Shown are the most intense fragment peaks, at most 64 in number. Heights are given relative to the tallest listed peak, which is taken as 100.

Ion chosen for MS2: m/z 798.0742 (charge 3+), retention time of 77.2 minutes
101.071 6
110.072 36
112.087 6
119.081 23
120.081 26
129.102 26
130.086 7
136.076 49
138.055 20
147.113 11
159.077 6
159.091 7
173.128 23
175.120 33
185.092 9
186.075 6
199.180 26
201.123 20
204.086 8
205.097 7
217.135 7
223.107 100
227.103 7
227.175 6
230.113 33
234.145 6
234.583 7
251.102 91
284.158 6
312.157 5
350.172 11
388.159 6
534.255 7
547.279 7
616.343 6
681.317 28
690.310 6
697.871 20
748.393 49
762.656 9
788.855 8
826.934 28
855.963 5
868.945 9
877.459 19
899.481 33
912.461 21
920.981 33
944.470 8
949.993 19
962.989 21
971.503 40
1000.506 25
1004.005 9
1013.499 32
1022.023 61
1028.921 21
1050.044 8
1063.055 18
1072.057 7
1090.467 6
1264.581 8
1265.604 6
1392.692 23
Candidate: SYVTTSTR(+0.98)TYSLGSALRPSTSR
Estimated probability: 0.90
Alternatives: none in contention
Mods: citrullination on R8
Chemical formula: C101H166N30O37
Explained intensity: 58%
Backbone bonds with an ion: 11 of 21
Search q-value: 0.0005
Taxon: Homo sapiens
Stretches of unproven order: S1-Y2, S11-R17, P18-S21
Fragment assignments:
101.071 6 unassigned
110.072 36 unassigned
112.087 6 immonium R-NH3
119.081 23 unassigned
120.081 26 unassigned
129.102 26 unassigned
130.086 7 unassigned
136.076 49 immonium Y
138.055 20 unassigned
147.113 11 unassigned
159.077 6 internal-SA
159.091 7 unassigned
173.128 23 internal-VT-CO
175.120 33 y1
185.092 9 internal-PS
186.075 6 unassigned
199.180 26 unassigned
201.123 20 internal-VT
204.086 8 unassigned
205.097 7 unassigned
217.135 7 unassigned
223.107 100 a2
227.103 7 unassigned
227.175 6 unassigned
230.113 33 unassigned
234.145 6 unassigned
234.583 7 unassigned
251.102 91 b2
284.158 6 unassigned
312.157 5 unassigned
350.172 11 b3
388.159 6 unassigned
534.255 7 b5-H2O
547.279 7 y5
616.343 6 y12²⁺
681.317 28 unassigned
690.310 6 unassigned
697.871 20 y13²⁺
748.393 49 y14²⁺
762.656 9 unassigned
788.855 8 unassigned
826.934 28 y15²⁺
855.963 5 unassigned
868.945 9 y16-NH3²⁺
877.459 19 y16²⁺
899.481 33 unassigned
912.461 21 y17-NH3²⁺
920.981 33 y17²⁺
944.470 8 unassigned
949.993 19 unassigned
962.989 21 b18-H2O²⁺
971.503 40 y18²⁺
1000.506 25 unassigned
1004.005 9 unassigned
1013.499 32 y19-NH3²⁺
1022.023 61 y19²⁺
1028.921 21 unassigned
1050.044 8 unassigned
1063.055 18 y20-NH3²⁺
1072.057 7 unassigned
1090.467 6 unassigned
1264.581 8 unassigned
1265.604 6 unassigned
1392.692 23 unassigned

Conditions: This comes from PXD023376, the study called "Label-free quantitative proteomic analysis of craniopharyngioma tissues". Sample source (organism): Homo sapiens. Label-free proteomic comparison of the two craniopharyngioma subtypes, adamantinomatous (ACP) and papillary (PCP), using frozen tumor tissue. Six ACP and six PCP tumors were each analysed by single-run LC-MS/MS to find subtype-associated protein changes. The sample: material: tumor tissue; clinical group: adamantinomatous craniopharyngioma. Proteins were cut into peptides with trypsin. For these measurements the instrument was Q Exactive Plus and fragmentation was done by HCD.